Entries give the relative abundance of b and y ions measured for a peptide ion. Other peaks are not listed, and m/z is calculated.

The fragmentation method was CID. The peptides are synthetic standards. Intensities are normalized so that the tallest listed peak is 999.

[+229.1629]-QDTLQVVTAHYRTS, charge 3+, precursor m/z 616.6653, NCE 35
332.164 / 190 y(5)++
358.229 / 40 b(1)
363.199 / 70 y(3)
367.683 / 60 y(6)++
418.206 / 180 y(7)++
467.741 / 220 y(8)++
473.256 / 130 b(2)
517.275 / 120 y(9)++
526.262 / 430 y(4)
574.303 / 480 b(3)
581.304 / 260 y(10)++
661.867 / 150 b(10)++
663.321 / 649 y(5)
687.387 / 380 b(4)
688.370 / 180 y(12)++
734.358 / 460 y(6)
743.399 / 90 b(11)++
745.884 / 20 y(13)++
815.446 / 979 b(5)
821.449 / 30 b(12)++
835.406 / 999 y(7)
871.973 / 10 b(13)++
914.514 / 460 b(6)
934.474 / 390 y(8)
1013.583 / 120 b(7)
1033.542 / 150 y(9)
1114.631 / 30 b(8)
1161.601 / 20 y(10)
1185.668 / 40 b(9)

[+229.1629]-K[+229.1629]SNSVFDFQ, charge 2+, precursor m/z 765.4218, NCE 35
294.145 / 10 y(2)
438.271 / 30 b(4)++
487.805 / 70 b(5)++
561.340 / 70 b(6)++
587.428 / 20 b(1)
618.853 / 999 b(7)++
692.387 / 240 b(8)++
742.341 / 20 y(6)
875.535 / 10 b(4)
974.604 / 30 b(5)
1121.672 / 20 b(6)
1236.699 / 20 b(7)

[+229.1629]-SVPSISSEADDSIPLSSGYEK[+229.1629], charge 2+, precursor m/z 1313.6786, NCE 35
376.276 / 36 y(1)
416.271 / 95 b(2)
505.318 / 48 y(2)
600.355 / 48 b(4)
668.382 / 36 y(3)
713.440 / 71 b(5)
725.403 / 83 y(4)
800.472 / 48 b(6)
812.435 / 95 y(5)
870.430 / 24 y(14)++
887.504 / 24 b(7)
899.467 / 166 y(6)
1012.551 / 24 y(7)
1014.005 / 36 y(17)++
1016.546 / 83 b(8)
1087.583 / 48 b(9)
1106.047 / 12 y(19)++
1109.604 / 999 y(8)
1155.581 / 12 y(20)++
1202.610 / 214 b(10)
1222.688 / 59 y(9)
1317.637 / 83 b(11)
1404.669 / 107 b(12)
1424.747 / 143 y(11)
1517.753 / 178 b(13)
1539.774 / 24 y(12)
1610.811 / 36 y(13)
1727.890 / 12 b(15)
1826.886 / 12 y(15)
1913.918 / 24 y(16)

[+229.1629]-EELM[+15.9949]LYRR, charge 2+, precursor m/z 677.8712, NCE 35
359.213 / 250 b(1)
488.255 / 500 b(2)
590.815 / 250 b(7)++
1180.623 / 999 b(7)

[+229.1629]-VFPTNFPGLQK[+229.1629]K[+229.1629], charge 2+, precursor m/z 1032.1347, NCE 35
329.239 / 190 b(1)
376.276 / 60 y(1)
476.307 / 370 b(2)
564.879 / 100 y(6)++
573.360 / 20 b(3)
638.413 / 50 y(7)++
674.407 / 50 b(4)
695.435 / 40 y(8)++
733.534 / 130 y(2)
745.958 / 40 y(9)++
788.450 / 280 b(5)
794.485 / 470 y(10)++
844.500 / 140 b(11)++
861.592 / 130 y(3)
868.019 / 749 y(11)++
935.519 / 400 b(6)
974.676 / 80 y(4)
1089.593 / 20 b(8)
1128.750 / 999 y(6)
1202.677 / 70 b(9)
1275.819 / 240 y(7)
1330.736 / 70 b(10)
1389.862 / 90 y(8)
1490.910 / 50 y(9)
1587.962 / 659 y(10)
1687.994 / 40 b(11)
1735.031 / 200 y(11)

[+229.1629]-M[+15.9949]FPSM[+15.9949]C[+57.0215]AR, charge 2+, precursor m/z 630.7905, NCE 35
246.156 / 35 y(2)
369.157 / 21 y(6)++
377.206 / 581 b(1)
406.187 / 503 y(3)
442.691 / 42 y(7)++
524.274 / 708 b(2)
553.222 / 446 y(4)
621.327 / 999 b(3)
640.254 / 57 y(5)
708.359 / 156 b(4)
737.307 / 652 y(6)
855.394 / 142 b(5)
884.375 / 567 y(7)
1015.425 / 57 b(6)
1086.462 / 184 b(7)

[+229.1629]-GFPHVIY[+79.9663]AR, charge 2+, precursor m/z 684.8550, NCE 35
246.156 / 20 y(2)
287.192 / 160 b(1)
334.690 / 80 b(4)++
384.224 / 70 b(5)++
419.702 / 40 y(6)++
434.260 / 569 b(2)
440.766 / 80 b(6)++
468.229 / 20 y(7)++
489.186 / 210 y(3)
531.313 / 20 b(3)
541.763 / 30 y(8)++
562.281 / 230 b(7)++
597.799 / 140 b(8)++
602.270 / 260 y(4)
668.372 / 190 b(4)
701.338 / 160 y(5)
767.440 / 300 b(5)
838.397 / 110 y(6)
880.524 / 200 b(6)
935.450 / 999 y(7)
1082.518 / 60 y(8)
1123.554 / 40 b(7)
1194.591 / 150 b(8)

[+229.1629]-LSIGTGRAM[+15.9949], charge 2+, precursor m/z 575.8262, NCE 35
343.254 / 333 b(1)
430.286 / 166 b(2)
457.785 / 666 b(7)++
493.303 / 500 b(8)++
543.370 / 999 b(3)
608.282 / 333 y(6)
808.398 / 666 y(8)

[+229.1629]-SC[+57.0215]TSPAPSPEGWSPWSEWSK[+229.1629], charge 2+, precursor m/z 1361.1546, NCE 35
463.308 / 80 y(2)
477.233 / 100 b(2)
578.281 / 170 b(3)
649.387 / 280 y(3)
665.313 / 410 b(4)
762.365 / 20 b(5)
778.430 / 90 y(4)
804.388 / 30 y(11)++
833.402 / 739 b(6)
865.462 / 210 y(5)
930.455 / 40 b(7)
944.957 / 100 y(14)++
980.476 / 20 y(15)++
1017.487 / 430 b(8)
1029.002 / 90 y(16)++
1051.541 / 90 y(6)
1072.518 / 40 y(17)++
1114.540 / 30 b(9)
1123.042 / 30 y(18)++
1148.594 / 999 y(7)
1235.626 / 699 y(8)
1243.583 / 460 b(10)
1300.604 / 140 b(11)
1421.705 / 60 y(9)
1478.727 / 629 y(10)
1486.683 / 320 b(12)
1573.715 / 380 b(13)
1607.769 / 20 y(11)
1704.822 / 480 y(12)
1791.854 / 80 y(13)
1856.848 / 60 b(15)
1888.907 / 699 y(14)
1943.880 / 40 b(16)
1959.944 / 50 y(15)

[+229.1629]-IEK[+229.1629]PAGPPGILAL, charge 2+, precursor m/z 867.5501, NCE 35
343.254 / 10 b(1)
472.297 / 30 b(2)
527.837 / 80 b(6)++
576.363 / 40 b(7)++
583.381 / 20 y(6)
624.889 / 10 b(8)++
631.905 / 10 y(11)++
653.400 / 290 b(9)++
680.434 / 110 y(7)
696.427 / 80 y(12)++
709.942 / 719 b(10)++
737.456 / 80 y(8)
766.484 / 829 b(11)++
802.003 / 999 b(12)++
808.493 / 20 y(9)
829.555 / 150 b(3)
905.545 / 60 y(10)
926.608 / 10 b(4)
997.645 / 80 b(5)
1054.666 / 150 b(6)
1151.719 / 20 b(7)
1262.803 / 30 y(11)
1305.793 / 20 b(9)
1391.846 / 20 y(12)
1418.877 / 10 b(10)

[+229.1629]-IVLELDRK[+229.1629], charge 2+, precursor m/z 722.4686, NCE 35
343.254 / 270 b(1)
376.276 / 340 y(1)
380.748 / 20 y(4)++
442.323 / 200 b(2)
501.811 / 10 y(6)++
532.377 / 879 y(2)
534.834 / 30 b(7)++
551.345 / 30 y(7)++
555.407 / 140 b(3)
647.404 / 60 y(3)
684.449 / 280 b(4)
760.488 / 190 y(4)
797.533 / 60 b(5)
889.530 / 90 y(5)
912.560 / 999 b(6)
1002.615 / 170 y(6)
1068.661 / 170 b(7)
1101.683 / 290 y(7)

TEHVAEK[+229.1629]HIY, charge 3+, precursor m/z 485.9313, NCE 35
182.081 / 68 y(1)
231.098 / 102 b(2)
295.165 / 136 y(2)
334.156 / 34 b(6)++
368.156 / 136 b(3)
395.245 / 220 y(4)++
432.224 / 102 y(3)
459.766 / 254 y(5)++
467.225 / 85 b(4)
495.285 / 203 y(6)++
512.785 / 119 b(7)++
538.262 / 17 b(5)
544.819 / 525 y(7)++
581.314 / 999 b(8)++
613.348 / 559 y(8)++
637.856 / 220 b(9)++
667.305 / 51 b(6)
677.869 / 34 y(9)++
789.482 / 17 y(4)
989.562 / 17 y(6)